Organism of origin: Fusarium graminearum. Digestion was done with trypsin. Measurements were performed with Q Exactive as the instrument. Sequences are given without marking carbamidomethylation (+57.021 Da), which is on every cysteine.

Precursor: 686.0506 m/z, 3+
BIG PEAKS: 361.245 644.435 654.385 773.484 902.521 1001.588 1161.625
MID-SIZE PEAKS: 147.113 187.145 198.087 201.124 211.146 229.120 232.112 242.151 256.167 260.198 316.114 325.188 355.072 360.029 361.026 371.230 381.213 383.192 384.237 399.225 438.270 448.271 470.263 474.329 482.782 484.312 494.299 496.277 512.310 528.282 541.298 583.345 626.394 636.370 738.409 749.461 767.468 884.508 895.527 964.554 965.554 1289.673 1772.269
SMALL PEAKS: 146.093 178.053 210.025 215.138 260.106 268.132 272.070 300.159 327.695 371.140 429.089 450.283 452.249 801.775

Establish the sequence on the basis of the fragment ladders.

The 3+ precursor at m/z 686.0506 corresponds to a neutral mass of 2055.130 Da.

y ladder (C-terminus first), start = water + proton (19.018):
y1 147.113: +128.095 = K
y2 260.198: +113.085 = L/I
y3 361.245: +101.047 = T
y4 474.329: +113.084 = L/I
y6 644.435: +170.106 = a gap (could be A + V, or G + L/I, in either order)
y7 773.484: +129.049 = E
y8 902.521: +129.037 = E
y9 1001.588: +99.067 = V
y10 1161.625: +160.037 = C(+57.02)
y11 1289.673: +128.048 = Q
Going from the last y ion to the whole peptide (MH+): 766.46 = an unread stretch

The b series goes from the N-terminus, and its starting value is a proton (1.007):
b2 211.146: +210.139 = a gap (could be L/I + P, in either order)
b4 399.225: +188.079 = a gap (could be G + M, or S + T, in either order)
b5 512.310: +113.085 = L/I
b6 583.345: +71.035 = A
b7 654.385: +71.040 = A
b8 767.468: +113.083 = L/I
b9 895.527: +128.059 = Q

Together the steps give [210.139 Da][188.079 Da]LAALQCVEE[170.106 Da]LTLK, with each open stretch written as its mass. L stands for leucine or isoleucine, which have the same mass.

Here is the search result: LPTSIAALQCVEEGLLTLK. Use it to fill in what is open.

210.139 Da is LP, whose residues add up to 210.137.
188.079 Da is TS, whose residues add up to 188.080.
170.106 Da is GL, whose residues add up to 170.106.
Calculated mass 2055.129 Da; observed 2055.130 Da.

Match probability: 0.99
Identified fragments: 147.113 is y1; 187.145 is int LT-28; 201.124 is int SI; 211.146 is b2; 215.138 is int LT; 229.120 is int VE; 232.112 is int CV-28; 242.151 is int LQ; 256.167 is int IAA; 260.106 is int CV; 260.198 is y2; 300.159 is int EGL; 316.114 is int EEG; 361.245 is y3; 371.230 is a4; 381.213 is b4-18; 399.225 is b4; 470.263 is int PTSIA; 474.329 is y4; 484.312 is a5; 494.299 is b5-18; 512.310 is b5; 541.298 is int PTSIAA; 583.345 is b6; 636.370 is b7-18; 644.435 is y6; 654.385 is b7; 749.461 is b8-18; 767.468 is b8; 773.484 is y7; 884.508 is y8-18; 895.527 is b9; 902.521 is y8; 1001.588 is y9; 1161.625 is y10; 1289.673 is y11